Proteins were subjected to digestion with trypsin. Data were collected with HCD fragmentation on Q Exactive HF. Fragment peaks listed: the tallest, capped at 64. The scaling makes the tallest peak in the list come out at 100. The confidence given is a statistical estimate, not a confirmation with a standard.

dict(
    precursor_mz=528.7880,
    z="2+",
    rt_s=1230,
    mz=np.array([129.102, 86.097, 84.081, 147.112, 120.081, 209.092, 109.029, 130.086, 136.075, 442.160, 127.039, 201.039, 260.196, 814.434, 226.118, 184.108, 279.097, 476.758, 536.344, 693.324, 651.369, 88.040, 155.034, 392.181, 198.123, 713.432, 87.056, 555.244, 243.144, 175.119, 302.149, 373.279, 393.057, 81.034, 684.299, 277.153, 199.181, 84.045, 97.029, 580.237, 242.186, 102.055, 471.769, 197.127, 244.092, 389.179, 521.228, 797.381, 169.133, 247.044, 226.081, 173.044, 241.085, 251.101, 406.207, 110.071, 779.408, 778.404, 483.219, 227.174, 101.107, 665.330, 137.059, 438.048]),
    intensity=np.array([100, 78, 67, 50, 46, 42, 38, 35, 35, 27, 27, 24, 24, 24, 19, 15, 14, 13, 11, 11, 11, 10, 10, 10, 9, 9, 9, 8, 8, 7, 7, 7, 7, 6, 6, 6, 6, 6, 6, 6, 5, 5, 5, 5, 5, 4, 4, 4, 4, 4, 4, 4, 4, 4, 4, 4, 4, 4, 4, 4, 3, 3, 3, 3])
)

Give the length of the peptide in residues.
8 residues.

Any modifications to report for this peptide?
No, nothing to report.

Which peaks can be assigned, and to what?
imm K-NH3 at 84.08 | imm L/I at 86.10 | a1 at 87.06 | imm D at 88.04 | imm K at 101.11 | y1-H2O at 129.10 | y1-NH3 at 130.09 | imm Y at 136.08 | y1 at 147.11 | b2-NH3 at 226.12 | y2-H2O at 242.19 | b2 at 243.14 | y2 at 260.20 | y3 at 373.28 | b3-NH3 at 389.18 | int(DYL) at 392.18 | b3 at 406.21 | int(YDY) at 442.16 | y7++ at 471.77 | y4 at 536.34 | int(YDYL) at 555.24 | y5 at 651.37 | b5 at 684.30 | b6 at 797.38 | y6 at 814.43

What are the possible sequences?
NKYDYLLK
ID confidence: 99%